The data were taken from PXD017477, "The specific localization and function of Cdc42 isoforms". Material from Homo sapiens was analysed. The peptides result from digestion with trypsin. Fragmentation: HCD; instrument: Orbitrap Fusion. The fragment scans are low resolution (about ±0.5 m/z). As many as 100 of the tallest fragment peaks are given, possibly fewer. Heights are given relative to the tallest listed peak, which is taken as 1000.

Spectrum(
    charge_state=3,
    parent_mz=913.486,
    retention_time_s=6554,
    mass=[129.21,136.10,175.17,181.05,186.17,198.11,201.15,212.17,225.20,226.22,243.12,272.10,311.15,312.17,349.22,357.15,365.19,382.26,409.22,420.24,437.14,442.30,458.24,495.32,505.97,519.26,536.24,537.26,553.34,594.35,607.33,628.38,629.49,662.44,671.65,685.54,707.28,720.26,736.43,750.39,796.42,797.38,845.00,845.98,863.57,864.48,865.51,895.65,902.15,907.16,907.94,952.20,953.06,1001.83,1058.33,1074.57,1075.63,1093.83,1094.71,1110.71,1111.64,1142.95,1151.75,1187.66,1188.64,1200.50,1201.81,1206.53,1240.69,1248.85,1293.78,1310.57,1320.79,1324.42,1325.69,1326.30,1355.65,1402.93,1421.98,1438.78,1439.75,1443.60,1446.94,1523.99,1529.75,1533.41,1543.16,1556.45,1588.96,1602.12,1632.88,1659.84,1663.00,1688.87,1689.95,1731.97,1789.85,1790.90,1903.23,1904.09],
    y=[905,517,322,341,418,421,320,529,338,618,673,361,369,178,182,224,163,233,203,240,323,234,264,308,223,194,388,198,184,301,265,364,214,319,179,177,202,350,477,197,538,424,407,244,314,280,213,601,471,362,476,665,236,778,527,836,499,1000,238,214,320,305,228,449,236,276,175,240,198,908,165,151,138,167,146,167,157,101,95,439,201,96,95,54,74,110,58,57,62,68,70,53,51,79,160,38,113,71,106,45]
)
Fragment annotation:
  175.17 y1
  272.10 y2
  458.24 y3
  628.38 y5
  1074.57 y9
  1187.66 y10
  594.35 y10++
  1438.78 y13
  720.26 y13++
  1602.12 y14
  1688.87 y15
  845.00 y15++
  1789.85 y16
  895.65 y16++
  1903.23 y17
  952.20 y17++
  1001.83 y18++
  1058.33 y19++
  1093.83 y20++
  1142.95 y21++
  1200.50 y22++
  1248.85 y23++
  243.12 b2
  225.20 b2-H2O
  607.33 b6-NH3
  553.34 b5 or y4-H2O
  136.10 immonium Y
  1075.63 y9 13C
  1188.64 y10 13C
  1439.75 y13 13C
  1790.90 y16 13C
  1904.09 y17 13C
Possible sequences:
1) QNPNVALVLTSYGGHIGFLEGIWPR | very strong
Elemental formula: C127H192N34O34; Theoretical neutral mass: 2737.4340 Da; Intensity explained: 43%; Bonds covered: 17 of 24; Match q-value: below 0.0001; Protein: Phospholipase ABHD3 (ABHD3, Q8WU67); Residues: 361-385; Precursor neutral mass: 2737.436 Da